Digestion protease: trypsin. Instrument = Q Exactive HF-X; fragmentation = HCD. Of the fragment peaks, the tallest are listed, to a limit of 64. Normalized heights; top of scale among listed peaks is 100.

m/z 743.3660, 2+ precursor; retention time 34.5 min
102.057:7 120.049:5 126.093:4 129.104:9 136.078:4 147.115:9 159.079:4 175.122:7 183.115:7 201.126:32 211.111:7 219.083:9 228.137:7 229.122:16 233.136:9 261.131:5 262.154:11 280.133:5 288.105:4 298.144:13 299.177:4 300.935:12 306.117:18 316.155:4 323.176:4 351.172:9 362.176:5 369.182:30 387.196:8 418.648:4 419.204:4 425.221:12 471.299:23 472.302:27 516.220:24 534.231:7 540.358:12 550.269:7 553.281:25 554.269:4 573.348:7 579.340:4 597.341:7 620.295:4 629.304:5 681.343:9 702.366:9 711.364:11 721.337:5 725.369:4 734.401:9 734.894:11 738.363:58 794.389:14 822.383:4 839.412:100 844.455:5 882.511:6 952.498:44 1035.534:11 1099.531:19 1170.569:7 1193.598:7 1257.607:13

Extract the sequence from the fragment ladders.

Precursor (2+) at m/z 743.3660: neutral mass 1484.717 Da.

y ladder, read from the C-terminal end, beginning with water plus a proton (19.018):
y1 175.122: +156.104 = R
y2 262.154: +87.032 = S
y3 425.221: +163.067 = Y
y? 553.281: +128.060 = a gap (could be Q, or A + G, in either order)
y? 681.343: +128.062 = Q
y? 738.363: +57.020 = G
y? 839.412: +101.049 = T
y? 952.498: +113.086 = L/I
y? 1099.531: +147.033 = M(+15.99)
y? 1170.569: +71.038 = A
y? 1257.607: +87.038 = S
From the end of the y ladder to the whole peptide (MH+): 228.12 = a gap (could be D + L/I, or E + V, in either order)

Stepping through the b ions from the N-terminus, beginning from a proton (1.007):
b2 229.122: +228.115 = a gap (could be D + L/I, or E + V, in either order)
b3 316.155: +87.033 = S
b4 387.196: +71.041 = A
b5 534.231: +147.035 = M(+15.99)

Sequence with mass gaps: <gap 228.115>SAM(ox)LTGQ<gap 128.060>YSR. L is written for L/I.

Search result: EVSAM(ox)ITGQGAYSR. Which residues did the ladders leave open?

228.115 Da is EV, whose residues add up to 228.111.
128.060 Da is GA, whose residues add up to 128.059.
Peptide mass: 1484.693 Da (calculated).

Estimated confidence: 99%
Assignments: 102.06 [a_1]; 136.08 [Y immonium]; 159.08 [int(SA)]; 175.12 [y_1]; 201.13 [a_2]; 211.11 [b_2-H2O]; 219.08 [int(AM(ox))]; 229.12 [b_2]; 233.14 [int(M(ox)I-CO)]; 261.13 [int(M(ox)I)]; 262.15 [y_2]; 288.11 [int(SAM(ox)-H2O)]; 298.14 [b_3-H2O]; 306.12 [int(SAM(ox))]; 316.16 [b_3]; 362.18 [int(M(ox)IT)]; 369.18 [b_4-H2O]; 387.20 [b_4]; 419.20 [int(SAM(ox)I)]; 425.22 [y_3]; 516.22 [b_5-H2O]; 534.23 [b_5]; 550.27 [y_10 2+]; 553.28 [y_5]; 620.30 [y_12-H2O 2+]; 629.30 [y_12 2+]; 681.34 [y_6]; 711.36 [p-CH4SO 2+]; 721.34 [y_7-NH3]; 738.36 [y_7]; 822.38 [y_8-NH3]; 839.41 [y_8]; 952.50 [y_9]; 1035.53 [y_10-CH4SO]; 1099.53 [y_10]; 1170.57 [y_11]; 1257.61 [y_12]